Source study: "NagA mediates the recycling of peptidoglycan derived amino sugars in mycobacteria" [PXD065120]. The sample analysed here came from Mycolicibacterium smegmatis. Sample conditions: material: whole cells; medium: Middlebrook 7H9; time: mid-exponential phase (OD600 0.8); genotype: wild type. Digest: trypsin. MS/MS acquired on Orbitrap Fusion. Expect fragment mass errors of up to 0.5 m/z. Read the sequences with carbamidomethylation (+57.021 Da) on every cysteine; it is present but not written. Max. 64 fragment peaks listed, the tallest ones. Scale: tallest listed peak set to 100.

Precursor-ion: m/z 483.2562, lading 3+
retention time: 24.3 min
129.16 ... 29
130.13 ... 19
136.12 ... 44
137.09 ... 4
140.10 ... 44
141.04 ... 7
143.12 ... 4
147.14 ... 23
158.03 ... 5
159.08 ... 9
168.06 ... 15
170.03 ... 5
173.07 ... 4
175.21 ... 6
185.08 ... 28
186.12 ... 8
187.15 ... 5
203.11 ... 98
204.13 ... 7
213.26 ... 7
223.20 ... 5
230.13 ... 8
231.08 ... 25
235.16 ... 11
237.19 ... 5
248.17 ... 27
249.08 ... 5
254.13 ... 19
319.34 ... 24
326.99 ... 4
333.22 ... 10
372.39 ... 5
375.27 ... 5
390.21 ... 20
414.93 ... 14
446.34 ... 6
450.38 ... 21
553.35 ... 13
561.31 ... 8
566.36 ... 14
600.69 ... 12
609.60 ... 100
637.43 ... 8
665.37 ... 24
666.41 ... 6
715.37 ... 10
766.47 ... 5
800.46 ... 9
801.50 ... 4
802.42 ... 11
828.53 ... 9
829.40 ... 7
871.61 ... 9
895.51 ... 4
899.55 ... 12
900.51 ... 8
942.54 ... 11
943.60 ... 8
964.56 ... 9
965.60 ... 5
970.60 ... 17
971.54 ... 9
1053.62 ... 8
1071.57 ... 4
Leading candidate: TEPRPTNVYAATK
How sure: 99%
Other possibilities: -
Mods: none
Elemental formula: C63H102N18O21
Monoisotopic mass: 1446.7467 Da
Error: +0.1 ppm
Matched intensity: 47%
Bond coverage: 9 of 12
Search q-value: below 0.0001
Ions assigned: 129.16 y1-18; 136.12 immonium Y; 147.14 y1; 203.11 a2; 230.13 y2-18; 231.08 b2; 248.17 y2; 319.34 y3; 326.99 y6^2; 390.21 y4; 553.35 y5; 609.60 y11^2; 766.47 y7; 895.51 b8; 964.56 y9; 965.60 y9 isotope